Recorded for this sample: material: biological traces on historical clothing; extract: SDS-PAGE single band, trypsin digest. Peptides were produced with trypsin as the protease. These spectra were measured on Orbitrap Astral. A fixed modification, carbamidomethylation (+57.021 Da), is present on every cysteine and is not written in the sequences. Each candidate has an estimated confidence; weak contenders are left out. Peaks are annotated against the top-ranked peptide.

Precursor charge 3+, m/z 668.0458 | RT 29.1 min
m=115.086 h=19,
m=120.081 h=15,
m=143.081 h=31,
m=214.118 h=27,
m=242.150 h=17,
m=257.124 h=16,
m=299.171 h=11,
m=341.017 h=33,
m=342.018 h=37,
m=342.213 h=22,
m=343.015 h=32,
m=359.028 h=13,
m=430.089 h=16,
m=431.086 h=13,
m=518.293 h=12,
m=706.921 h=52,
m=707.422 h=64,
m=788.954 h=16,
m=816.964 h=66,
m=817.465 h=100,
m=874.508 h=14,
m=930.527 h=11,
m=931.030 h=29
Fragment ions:
706.92,y13(2+)
816.96,y15(2+) +GY
930.53,y18(2+) +GGI
143.08,b2 +AA
257.12,b4 +GG
115.09,a2
299.17,int AGGI
707.42,y13(2+) 13C
817.47,y15(2+) 13C
Proposed sequence: AAGGIGYPLVVRPSYVLGGR [60%]